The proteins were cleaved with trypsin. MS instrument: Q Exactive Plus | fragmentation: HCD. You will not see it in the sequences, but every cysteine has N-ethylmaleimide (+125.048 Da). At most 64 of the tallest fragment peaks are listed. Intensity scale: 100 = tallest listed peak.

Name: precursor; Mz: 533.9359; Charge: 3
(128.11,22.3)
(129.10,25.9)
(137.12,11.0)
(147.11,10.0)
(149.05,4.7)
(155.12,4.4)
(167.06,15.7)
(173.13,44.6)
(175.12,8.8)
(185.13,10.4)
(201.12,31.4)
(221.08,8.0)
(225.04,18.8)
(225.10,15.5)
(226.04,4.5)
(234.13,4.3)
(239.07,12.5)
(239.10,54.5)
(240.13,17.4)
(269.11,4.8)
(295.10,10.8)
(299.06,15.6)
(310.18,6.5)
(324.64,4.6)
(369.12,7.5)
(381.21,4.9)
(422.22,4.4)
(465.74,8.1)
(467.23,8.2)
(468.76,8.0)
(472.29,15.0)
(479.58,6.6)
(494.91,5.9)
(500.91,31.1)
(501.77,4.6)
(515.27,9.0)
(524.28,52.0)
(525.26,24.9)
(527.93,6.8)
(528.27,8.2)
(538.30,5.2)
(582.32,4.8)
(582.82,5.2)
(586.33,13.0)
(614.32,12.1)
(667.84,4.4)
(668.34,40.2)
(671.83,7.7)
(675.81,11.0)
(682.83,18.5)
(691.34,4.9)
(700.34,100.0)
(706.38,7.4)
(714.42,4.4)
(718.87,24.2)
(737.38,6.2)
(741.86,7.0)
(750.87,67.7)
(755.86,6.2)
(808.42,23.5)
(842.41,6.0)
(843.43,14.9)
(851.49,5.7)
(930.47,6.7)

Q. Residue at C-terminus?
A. R, that is, arginine.

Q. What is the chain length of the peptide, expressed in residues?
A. Length: 14 residues.

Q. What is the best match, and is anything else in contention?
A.
1) VTGDM(ox)QTHKNPSLR, confident

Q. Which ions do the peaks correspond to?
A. 700.34 -> y12^2 | 750.87 -> y13^2 | 173.13 -> a2 | 668.34 -> y12-CH4SO^2 | 201.12 -> b2 | 500.91 -> y13^3 | 718.87 -> y13-CH4SO^2 | 240.13 -> b3-H2O | 472.29 -> y4 | 586.33 -> y5 | 614.32 -> y10^2 | 175.12 -> y1 | 467.23 -> y12^3 | 528.27 -> prec-H2O^3 iso1 | 671.83 -> y11^2 | 741.86 -> y13-H2O^2 | 527.93 -> prec-H2O^3 | 851.49 -> y7 | 582.82 -> y10-CH4SO^2 iso1 | 691.34 -> y12-H2O^2 | 582.32 -> y10-CH4SO^2 | 714.42 -> y6